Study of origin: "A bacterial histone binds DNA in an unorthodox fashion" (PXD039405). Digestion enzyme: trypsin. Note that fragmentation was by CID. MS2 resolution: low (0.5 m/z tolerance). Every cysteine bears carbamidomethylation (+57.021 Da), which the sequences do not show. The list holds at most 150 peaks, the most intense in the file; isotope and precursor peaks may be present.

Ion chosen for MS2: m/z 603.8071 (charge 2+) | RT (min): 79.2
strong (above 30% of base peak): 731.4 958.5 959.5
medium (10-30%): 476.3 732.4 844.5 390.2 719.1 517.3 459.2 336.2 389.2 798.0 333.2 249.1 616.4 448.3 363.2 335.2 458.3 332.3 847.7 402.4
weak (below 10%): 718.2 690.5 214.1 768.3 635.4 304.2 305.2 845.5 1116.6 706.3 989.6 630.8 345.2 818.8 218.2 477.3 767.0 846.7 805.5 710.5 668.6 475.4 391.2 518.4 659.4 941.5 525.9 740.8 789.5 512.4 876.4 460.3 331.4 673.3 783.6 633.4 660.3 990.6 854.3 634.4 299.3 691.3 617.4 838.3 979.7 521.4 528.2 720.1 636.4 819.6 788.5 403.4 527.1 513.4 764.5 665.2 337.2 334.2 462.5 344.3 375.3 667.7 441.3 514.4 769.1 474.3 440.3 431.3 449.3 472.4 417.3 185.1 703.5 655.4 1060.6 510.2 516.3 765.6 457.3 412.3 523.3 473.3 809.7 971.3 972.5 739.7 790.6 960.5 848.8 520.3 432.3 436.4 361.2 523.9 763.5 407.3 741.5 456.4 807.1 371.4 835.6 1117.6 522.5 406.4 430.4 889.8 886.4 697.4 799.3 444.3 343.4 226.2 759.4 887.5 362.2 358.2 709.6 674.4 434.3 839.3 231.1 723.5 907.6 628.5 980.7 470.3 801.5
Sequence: TM[Oxidation]NIDVDAIAK
ID confidence: 99%
Formula: C50H87N13O19S
Mass error: +2.9 ppm
Bonds covered: 9 of 10
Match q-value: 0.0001
Protein: dTDP-4-amino-4,6-dideoxygalactose transaminase (B9G79_09730, A0A1Z3N8N5)
Residues: 105-115
Organism: Bdellovibrio bacteriovorus
Precursor neutral mass: 1205.600 Da
Order not shown by the fragments: T1-M2
Assignments: y2 +AK 218.2; y3 +I 331.4; y4 +A 402.4; y5 +D 517.3; y6 +V 616.4; y7 +D 731.4; y8 +I 844.5; y9 +N 958.5; b2 +TM[Oxidation] 249.1; b3 +N 363.2; b4 +I 476.3; b6 +DV 690.5; b7 +D 805.5; b8 +A 876.4; b9 +I 989.6; b10 +A 1060.6; y9-NH3 941.5; b3-H2O 345.2; b4-H2O 458.3; b4-NH3 459.2; b6-NH3 673.3; a3 335.2; a4 448.3; y4 13C 403.4; b4-NH3 13C 460.3; b4 13C 477.3; y5 13C 518.4; y6 13C 617.4; b6-NH3 13C 674.4; b6 13C 691.3; y7 13C 732.4; y8 13C 845.5; y9 13C 959.5; b9 13C 990.6